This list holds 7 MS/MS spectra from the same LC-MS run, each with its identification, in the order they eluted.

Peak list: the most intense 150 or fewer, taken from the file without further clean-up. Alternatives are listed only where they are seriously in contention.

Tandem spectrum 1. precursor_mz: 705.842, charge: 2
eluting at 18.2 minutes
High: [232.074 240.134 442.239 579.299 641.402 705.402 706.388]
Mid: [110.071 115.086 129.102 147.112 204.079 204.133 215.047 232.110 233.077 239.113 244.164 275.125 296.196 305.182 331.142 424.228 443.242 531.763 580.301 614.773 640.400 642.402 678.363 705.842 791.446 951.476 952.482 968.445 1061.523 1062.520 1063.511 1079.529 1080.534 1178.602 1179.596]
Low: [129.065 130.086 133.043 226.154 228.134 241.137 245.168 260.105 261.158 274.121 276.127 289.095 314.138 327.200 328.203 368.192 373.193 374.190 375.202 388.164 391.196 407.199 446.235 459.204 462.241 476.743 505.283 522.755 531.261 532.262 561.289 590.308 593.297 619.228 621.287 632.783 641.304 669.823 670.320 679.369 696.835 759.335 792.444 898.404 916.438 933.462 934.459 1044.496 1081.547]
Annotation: y1 = 147.11; y2 = 204.13; y3 = 305.18; y4 = 442.24; y5 = 579.30; y6 = 678.36; y7 = 791.45; y8 = 951.48; y9 = 1079.53; y10 = 1178.60; y11^2 = 669.82; b2 = 232.07; b3 = 331.14; b4 = 459.20; b5 = 619.23; b8 = 968.45; y1-18 = 129.10; y1-17 = 130.09; y4-18 = 424.23; y5-18 = 561.29; y8-18 = 933.46; y8-17 = 934.46; y9-18 = 1061.52; y9-17 = 1062.52; y9-18^2 = 531.26; y9-17^2 = 531.76; a2 = 204.08; precursor-17^2 = 696.84; int. VQ = 228.13; int. C(cam)V-28 = 232.11; int. HT = 239.11; int. C(cam)V = 260.11; int. C(cam)L = 274.12; int. HH = 275.13; int. QC(cam) = 289.10; int. VHH = 374.19; int. C(cam)VQ = 388.16; immonium H = 110.07; immonium C(cam) = 133.04; b2 M+1 = 233.08; int. HH M+1 = 276.13; y4 M+1 = 443.24; y9-17^2 M+1 = 532.26; y5 M+1 = 580.30; y11^2 M+1 = 670.32; y6 M+1 = 679.37; y7 M+1 = 792.44; y8 M+1 = 952.48; y9 M+1 = 1080.53; y9 M+2 = 1081.55; y10 M+1 = 1179.60
Plausible peptides: {"AC(cam)VQC(cam)LVHHTGK via the M+1 peak": 0.99}
Intensity explained: 61%
Protein match: Integrin beta (MEDL_31257, A0A8S3S6M3)
Precursor neutral mass: 1409.669 Da (M+1 peak)

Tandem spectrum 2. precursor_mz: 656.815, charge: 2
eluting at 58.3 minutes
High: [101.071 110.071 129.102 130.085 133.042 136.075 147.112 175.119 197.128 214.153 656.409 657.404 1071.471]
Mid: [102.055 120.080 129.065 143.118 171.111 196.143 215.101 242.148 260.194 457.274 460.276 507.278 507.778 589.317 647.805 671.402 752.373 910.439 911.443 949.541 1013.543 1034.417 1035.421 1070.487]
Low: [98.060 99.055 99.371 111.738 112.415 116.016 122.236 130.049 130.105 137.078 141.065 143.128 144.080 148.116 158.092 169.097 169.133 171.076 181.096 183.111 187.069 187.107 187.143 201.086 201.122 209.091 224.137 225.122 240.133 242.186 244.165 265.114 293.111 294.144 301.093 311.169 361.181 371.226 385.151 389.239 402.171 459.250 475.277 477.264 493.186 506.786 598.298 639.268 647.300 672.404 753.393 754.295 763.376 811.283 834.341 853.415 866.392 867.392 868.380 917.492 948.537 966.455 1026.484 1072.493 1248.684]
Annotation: y1 = 147.11; y2 = 260.19; y3 = 389.24; y4 = 460.28; y5 = 589.32; y6 = 752.37; y7 = 853.42; y8 = 910.44; y9 = 1070.49; b2 = 242.15; b3 = 402.17; y1-18 = 129.10; y1-17 = 130.09; y2-18 = 242.19; y3-18 = 371.23; b2-18 = 224.14; b2-17 = 225.12; b3-17 = 385.15; b7-18 = 834.34; b9-18 = 1034.42; a1 = 101.07; a2 = 214.15; precursor-18^2 = 647.30; precursor-17^2 = 647.81; int. YEAE = 493.19; immonium E = 102.06; immonium C(cam) = 133.04; immonium Y = 136.08; y1-18 M+1 = 130.11; immonium Y M+1 = 137.08; y1 M+1 = 148.12; y8 M+1 = 911.44; b9-18 M+1 = 1035.42
Plausible peptides: {"QLC(cam)GTYEAELK via the M+1 peak": 0.99}
Intensity explained: 48%
Protein match: PSMD12 (MEDL_23146, A0A8S3RQD4)
Precursor neutral mass: 1311.615 Da (M+1 peak)

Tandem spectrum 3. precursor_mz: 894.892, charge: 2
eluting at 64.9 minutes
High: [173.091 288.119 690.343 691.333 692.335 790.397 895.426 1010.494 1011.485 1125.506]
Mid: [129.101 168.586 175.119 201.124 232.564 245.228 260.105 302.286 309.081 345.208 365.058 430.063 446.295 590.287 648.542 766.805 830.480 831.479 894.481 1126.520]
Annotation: y1 = 175.12; y5 = 590.29; y6 = 691.33; y7 = 790.40; y9 = 1010.49; y10 = 1125.51; b2 = 173.09; b3 = 288.12; int. VT = 201.12; y6 M+1 = 692.34
Plausible peptides: {"TADLDM(ox)DGYVTGQETR via the M+1 peak": 0.99}
Intensity explained: 54%
Protein match: EPS15 (MEDL_4772, A0A8S3PZB6)
Precursor neutral mass: 1787.769 Da (M+1 peak)

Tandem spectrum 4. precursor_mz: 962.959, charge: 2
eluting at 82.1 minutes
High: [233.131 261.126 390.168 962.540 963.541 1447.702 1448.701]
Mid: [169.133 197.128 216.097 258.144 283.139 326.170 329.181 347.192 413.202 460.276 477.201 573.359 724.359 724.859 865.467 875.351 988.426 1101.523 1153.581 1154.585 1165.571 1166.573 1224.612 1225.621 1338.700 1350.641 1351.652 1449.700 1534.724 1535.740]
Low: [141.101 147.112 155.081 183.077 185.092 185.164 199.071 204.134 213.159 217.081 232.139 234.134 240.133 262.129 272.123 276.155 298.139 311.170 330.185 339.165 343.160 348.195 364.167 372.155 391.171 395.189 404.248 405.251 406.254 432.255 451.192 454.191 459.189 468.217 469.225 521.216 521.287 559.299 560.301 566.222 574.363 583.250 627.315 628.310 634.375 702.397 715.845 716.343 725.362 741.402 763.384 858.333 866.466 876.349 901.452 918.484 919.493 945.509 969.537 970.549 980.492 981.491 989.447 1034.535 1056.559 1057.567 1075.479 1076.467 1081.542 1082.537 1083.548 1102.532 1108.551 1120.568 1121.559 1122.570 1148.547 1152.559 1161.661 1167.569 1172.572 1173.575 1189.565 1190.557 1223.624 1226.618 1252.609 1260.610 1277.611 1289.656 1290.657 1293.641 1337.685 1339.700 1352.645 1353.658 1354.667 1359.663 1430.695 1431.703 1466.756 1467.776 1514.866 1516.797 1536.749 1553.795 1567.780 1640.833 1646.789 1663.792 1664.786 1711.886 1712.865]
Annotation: y1 = 147.11; y2 = 276.16; y3 = 347.19; y4 = 460.28; y5 = 573.36; y6 = 702.40; y7 = 865.47; y8 = 980.49; y9 = 1108.55; y10 = 1165.57; y11 = 1293.64; y12 = 1350.64; y13 = 1447.70; y13^2 = 724.36; y14 = 1534.72; y15 = 1663.79; b2 = 261.13; b3 = 390.17; b4 = 477.20; y2-18 = 258.14; y3-18 = 329.18; y10-17 = 1148.55; y13-17^2 = 715.85; b2-64 = 197.13; b3-64 = 326.17; b3-18 = 372.16; b4-64 = 413.20; b4-18 = 459.19; a2 = 233.13; int. PG = 155.08; int. SP = 185.09; int. ES-18 = 199.07; int. ES = 217.08; int. PGQ = 283.14; int. PGQGQ = 468.22; int. PGQGQD = 583.25; a2 M+1 = 234.13; b2 M+1 = 262.13; y3-18 M+1 = 330.19; y3 M+1 = 348.20; b3 M+1 = 391.17; int. PGQGQ M+1 = 469.23; y5 M+1 = 574.36; y13-17^2 M+1 = 716.34; y13^2 M+1 = 724.86; y13^2 M+2 = 725.36; y7 M+1 = 866.47; y8 M+1 = 981.49; y10 M+1 = 1166.57; y10 M+2 = 1167.57; y12 M+1 = 1351.65; y12 M+2 = 1352.65; y12 M+3 = 1353.66; y13 M+1 = 1448.70; y13 M+2 = 1449.70; y14 M+1 = 1535.74; y14 M+2 = 1536.75; y15 M+1 = 1664.79
Plausible peptides: {"M(ox)IESPGQGQDYELLAEK via the M+1 peak": 0.99}
Intensity explained: 55%
Precursor neutral mass: 1923.903 Da (M+1 peak)

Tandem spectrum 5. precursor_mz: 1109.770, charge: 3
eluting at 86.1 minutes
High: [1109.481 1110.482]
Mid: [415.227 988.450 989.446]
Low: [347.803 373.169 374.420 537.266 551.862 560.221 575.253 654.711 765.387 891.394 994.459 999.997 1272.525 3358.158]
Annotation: y4 = 415.23; y5 = 575.25; y9 = 891.39; y10 = 988.45; b6 = 765.39; b8 = 994.46; b10 = 1272.53; y10 M+1 = 989.45
Plausible peptides: {"IPYEYVNDDYC(cam)DC(cam)NDGTDEPGTSAC(cam)PNGK via the M+1 peak": 0.85, "other": 0.15}
Intensity explained: 32%
Precursor neutral mass: 3326.288 Da (M+1 peak)

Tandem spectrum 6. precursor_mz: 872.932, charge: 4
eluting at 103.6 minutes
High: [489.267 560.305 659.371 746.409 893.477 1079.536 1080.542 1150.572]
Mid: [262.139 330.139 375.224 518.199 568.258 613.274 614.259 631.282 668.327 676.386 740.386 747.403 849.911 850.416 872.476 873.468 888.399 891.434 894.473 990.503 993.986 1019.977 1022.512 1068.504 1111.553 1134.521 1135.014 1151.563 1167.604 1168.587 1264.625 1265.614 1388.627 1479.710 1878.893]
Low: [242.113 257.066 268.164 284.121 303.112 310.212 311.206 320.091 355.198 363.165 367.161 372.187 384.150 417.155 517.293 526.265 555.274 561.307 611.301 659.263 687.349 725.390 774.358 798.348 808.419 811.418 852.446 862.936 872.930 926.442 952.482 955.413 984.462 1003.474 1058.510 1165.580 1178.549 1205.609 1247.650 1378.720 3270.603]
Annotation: y2 = 262.14; y3 = 375.22; y4 = 489.27; y5 = 560.31; y6 = 659.37; y7 = 746.41; y8 = 893.48; y9 = 1022.51; y10 = 1079.54; y11 = 1150.57; y12 = 1264.63; y14 = 1479.71; b3 = 303.11; b4 = 417.16; b5 = 518.20; b6 = 631.28; b6-18 = 613.27; b6-17 = 614.26; b17-17^2 = 891.43; b18-17 = 1878.89; int. IGP = 268.16; int. SQN = 330.14; int. GPIS = 355.20; int. ENK = 372.19; int. PGETIG = 555.27; y5 M+1 = 561.31; y8 M+1 = 894.47; y10 M+1 = 1080.54
Plausible peptides: {"AC(cam)ANTIIEENKPGETIGPISQNAGEFSVANLDK via the M+1 peak": 0.95}
Intensity explained: 56%
Protein match: Succinate dehydrogenase [ubiquinone] flavoprotein subunit, mitochondrial (MEDL_41764, A0A8S3TEG9)
Precursor neutral mass: 3487.699 Da (M+1 peak)

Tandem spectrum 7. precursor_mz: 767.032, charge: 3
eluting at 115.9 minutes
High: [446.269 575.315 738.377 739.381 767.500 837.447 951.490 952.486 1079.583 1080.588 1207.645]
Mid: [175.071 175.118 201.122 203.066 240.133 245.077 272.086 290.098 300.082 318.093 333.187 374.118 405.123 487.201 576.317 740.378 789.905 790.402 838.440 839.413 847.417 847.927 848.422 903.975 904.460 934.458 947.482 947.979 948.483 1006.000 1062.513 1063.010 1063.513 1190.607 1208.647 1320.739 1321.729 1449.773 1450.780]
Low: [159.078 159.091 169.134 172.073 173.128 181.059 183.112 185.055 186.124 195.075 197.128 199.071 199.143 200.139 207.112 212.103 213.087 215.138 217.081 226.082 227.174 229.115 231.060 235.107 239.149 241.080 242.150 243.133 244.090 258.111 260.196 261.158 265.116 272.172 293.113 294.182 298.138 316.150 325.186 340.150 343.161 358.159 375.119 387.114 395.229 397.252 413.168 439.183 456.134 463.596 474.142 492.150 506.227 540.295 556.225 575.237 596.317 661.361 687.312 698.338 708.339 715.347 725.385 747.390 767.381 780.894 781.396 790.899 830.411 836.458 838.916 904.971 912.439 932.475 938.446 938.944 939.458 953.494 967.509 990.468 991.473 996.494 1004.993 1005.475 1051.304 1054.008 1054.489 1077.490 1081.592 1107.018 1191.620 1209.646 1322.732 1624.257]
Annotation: y1 = 175.12; y3 = 333.19; y4 = 446.27; y5 = 575.32; y6 = 738.38; y7 = 837.45; y8 = 951.49; y9 = 1079.58; y9^2 = 540.30; y10 = 1207.65; y11 = 1320.74; y12 = 1449.77; y12^2 = 725.39; y13^2 = 789.91; y14^2 = 847.42; y15^2 = 903.98; y16^2 = 947.48; y17^2 = 1004.99; y18^2 = 1062.51; b2 = 175.07; b3 = 290.10; b4 = 405.12; b5 = 492.15; y8-17 = 934.46; y10-17 = 1190.61; y13-18^2 = 780.89; y13-17^2 = 781.40; y14-17^2 = 838.92; y17-17^2 = 996.49; y18-17^2 = 1054.01; b3-18 = 272.09; b4-18 = 387.11; b5-18 = 474.14; int. SA = 159.08; int. SL-28 = 173.13; int. SL-18 = 183.11; int. SD-18 = 185.06; int. SL = 201.12; int. SD = 203.07; int. EL-28 = 215.14; int. DE-28 = 217.08; int. DD = 231.06; int. LQ = 242.15; int. EL = 243.13; int. DE = 245.08; int. YE-28 = 265.12; int. YE = 293.11; int. DSL-18 = 298.14; int. SDD-18 = 300.08; int. DSL = 316.15; int. SDD = 318.09; int. LDE-18 = 340.15; int. LDE = 358.16; int. DEE = 374.12; int. LDEE = 487.20; int. NVYE = 506.23; int. DEE M+1 = 375.12; y5 M+1 = 576.32; y6 M+1 = 739.38; y6 M+2 = 740.38; y13^2 M+1 = 790.40; y13^2 M+2 = 790.90; y14-17^2 M+1 = 839.41; y16^2 M+1 = 947.98; y16^2 M+2 = 948.48; y8 M+1 = 952.49; y8 M+2 = 953.49; y18^2 M+1 = 1063.01; y18^2 M+2 = 1063.51; y9 M+1 = 1080.59; y9 M+2 = 1081.59; y10-17 M+1 = 1191.62; y10 M+1 = 1208.65; y10 M+2 = 1209.65; y12 M+1 = 1450.78
Plausible peptides: {"SSDDSLDEELQKNVYELSAR via the M+1 peak": 0.99}
Intensity explained: 76%
Protein match: Uncharacterized protein (MEDL_12583, A0A8S3QXK3)
Precursor neutral mass: 2298.074 Da (M+1 peak)

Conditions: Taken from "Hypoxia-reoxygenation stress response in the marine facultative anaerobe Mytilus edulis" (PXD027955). The analysed material came from Mytilus edulis. Experimental condition: material: digestive gland mitochondria; extract: phosphoprotein enrichment; treatment: normoxic control. The proteins were cleaved with trypsin. The peptides were measured on Q Exactive.